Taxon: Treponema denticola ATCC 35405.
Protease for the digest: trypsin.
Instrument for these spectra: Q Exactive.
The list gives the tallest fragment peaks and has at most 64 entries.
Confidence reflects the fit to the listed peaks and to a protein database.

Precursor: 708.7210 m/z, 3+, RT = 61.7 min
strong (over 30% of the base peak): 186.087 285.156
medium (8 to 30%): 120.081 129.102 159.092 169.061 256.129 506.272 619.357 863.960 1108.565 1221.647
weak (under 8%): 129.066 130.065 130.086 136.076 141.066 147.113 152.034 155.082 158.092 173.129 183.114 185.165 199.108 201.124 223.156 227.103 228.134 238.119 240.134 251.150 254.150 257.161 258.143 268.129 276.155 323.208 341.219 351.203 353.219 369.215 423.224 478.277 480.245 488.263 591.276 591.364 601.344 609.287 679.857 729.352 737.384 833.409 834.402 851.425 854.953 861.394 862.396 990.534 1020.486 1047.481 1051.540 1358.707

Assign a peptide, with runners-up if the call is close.
GQVIPGTLHLGSLNKEGFEK 99%

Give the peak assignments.
120.081 = Imm-F | 129.102 = y1-H2O | 130.086 = y1-NH3 | 147.113 = y1 | 155.082 = int(PG) | 158.092 = a2 | 169.061 = b2-NH3 | 173.129 = int(SL-CO) | 183.114 = int(SL-H2O) | 186.087 = b2 | 201.124 = int(SL) | 223.156 = int(LH-CO) | 228.134 = int(QV) | 238.119 = int(PGT-H2O) | 251.150 = int(LH) | 256.129 = int(PGT) | 257.161 = a3 | 258.143 = y2-H2O | 268.129 = b3-NH3 | 276.155 = y2 | 285.156 = b3 | 341.219 = int(QVI) | 369.215 = int(IPGT) | 423.224 = y3 | 480.245 = y4 | 506.272 = int(PGTLH) | 591.276 = y5-H2O | 609.287 = y5 | 619.357 = int(PGTLHL) | 679.857 = y12++ | 737.384 = y6 | 833.409 = y7-H2O | 834.402 = y7-NH3 | 851.425 = y7 | 854.953 = y16-H2O++ | 863.960 = y16++ | 1051.540 = y9 | 1108.565 = y10 | 1221.647 = y11 | 1358.707 = y12

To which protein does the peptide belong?
Thioredoxin domain-containing protein (TDE_2372, Q73K50), residues 171 to 190.

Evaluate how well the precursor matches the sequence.
The error is +1.7 ppm, given a calculated m/z of 708.7198.

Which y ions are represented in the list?
y1, y2, y3, y4, y5, y6, y7, y9, y10, y11, y12 and y16.

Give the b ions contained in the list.
b2 and b3.